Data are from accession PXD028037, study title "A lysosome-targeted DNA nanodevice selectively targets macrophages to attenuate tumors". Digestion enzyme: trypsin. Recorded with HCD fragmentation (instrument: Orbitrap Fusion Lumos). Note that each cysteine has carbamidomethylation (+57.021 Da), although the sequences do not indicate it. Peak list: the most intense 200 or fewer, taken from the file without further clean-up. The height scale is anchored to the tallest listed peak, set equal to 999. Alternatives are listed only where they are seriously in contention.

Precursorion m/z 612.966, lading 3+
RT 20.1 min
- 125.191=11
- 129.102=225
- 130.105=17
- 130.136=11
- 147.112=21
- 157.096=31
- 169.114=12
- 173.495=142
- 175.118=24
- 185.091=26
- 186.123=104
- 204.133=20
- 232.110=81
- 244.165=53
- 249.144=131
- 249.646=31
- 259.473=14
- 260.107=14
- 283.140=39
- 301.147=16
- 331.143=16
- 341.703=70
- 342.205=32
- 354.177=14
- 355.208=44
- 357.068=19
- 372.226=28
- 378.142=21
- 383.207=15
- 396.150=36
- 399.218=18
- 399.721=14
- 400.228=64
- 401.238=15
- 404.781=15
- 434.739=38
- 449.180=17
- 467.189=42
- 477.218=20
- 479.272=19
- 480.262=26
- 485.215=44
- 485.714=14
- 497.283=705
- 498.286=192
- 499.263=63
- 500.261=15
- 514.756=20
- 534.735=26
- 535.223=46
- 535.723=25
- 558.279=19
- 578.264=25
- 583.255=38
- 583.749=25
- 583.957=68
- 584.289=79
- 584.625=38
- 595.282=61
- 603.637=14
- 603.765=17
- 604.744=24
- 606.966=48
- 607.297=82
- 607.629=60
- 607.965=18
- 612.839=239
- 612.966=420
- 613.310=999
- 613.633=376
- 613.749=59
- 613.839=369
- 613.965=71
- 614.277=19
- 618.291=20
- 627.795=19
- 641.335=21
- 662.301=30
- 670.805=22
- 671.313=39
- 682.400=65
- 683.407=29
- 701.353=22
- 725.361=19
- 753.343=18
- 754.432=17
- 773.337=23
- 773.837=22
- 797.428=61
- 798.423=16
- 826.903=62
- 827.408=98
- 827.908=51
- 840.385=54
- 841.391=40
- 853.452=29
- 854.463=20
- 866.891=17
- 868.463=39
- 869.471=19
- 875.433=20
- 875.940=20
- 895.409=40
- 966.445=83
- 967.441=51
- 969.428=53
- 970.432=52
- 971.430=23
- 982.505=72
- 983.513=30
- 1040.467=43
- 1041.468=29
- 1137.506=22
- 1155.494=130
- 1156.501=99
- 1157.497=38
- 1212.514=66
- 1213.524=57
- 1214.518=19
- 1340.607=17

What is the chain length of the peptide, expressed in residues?
17 residues in total.

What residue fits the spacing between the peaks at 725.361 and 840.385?
For a gap of 115.024, the match is aspartate (D), with residue mass 115.027.

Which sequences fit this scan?
SPGTRPEDEADGKPPQR (0.99)

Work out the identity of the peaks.
a2 at 157.096, y1 at 175.118, b2 at 185.091, GK internal at 186.123, y4²⁺ at 249.144, y4²⁺+i at 249.646, y6²⁺ at 341.703, y6²⁺+i at 342.205, b7-H2O²⁺ at 354.177, TRP internal at 355.208, y3-NH3 at 383.207, y7²⁺ at 399.218, y7²⁺+i at 399.721, y3 at 400.228, y8²⁺ at 434.739, y4-H2O at 479.272, y4-NH3 at 480.262, b9²⁺ at 485.215, b9²⁺+i at 485.714, y4 at 497.283, y4+i at 498.286, b5 at 499.263, y16³⁺ at 583.957, y16³⁺+i at 584.289, y16³⁺+2i at 584.625, precursor-H2O³⁺ at 606.966, precursor-NH3³⁺ at 607.297, precursor-NH3³⁺+i at 607.629, precursor-NH3³⁺+2i at 607.965, precursor³⁺ at 612.966, b13-NH3²⁺ at 662.301, b13²⁺ at 670.805, y6 at 682.400, y6+i at 683.407, b7 at 725.361, y7 at 797.428, y15²⁺ at 826.903, y15²⁺+i at 827.408, y15²⁺+2i at 827.908, b8 at 840.385, b8+i at 841.391, y8 at 868.463, y8+i at 869.471, y16²⁺ at 875.433, y16²⁺+i at 875.940, b9 at 969.428, b9+i at 970.432, b9+2i at 971.430, b10 at 1040.467, b10+i at 1041.468, b11 at 1155.494, b11+i at 1156.501, b11+2i at 1157.497, b12 at 1212.514, b12+i at 1213.524, b12+2i at 1214.518, b13 at 1340.607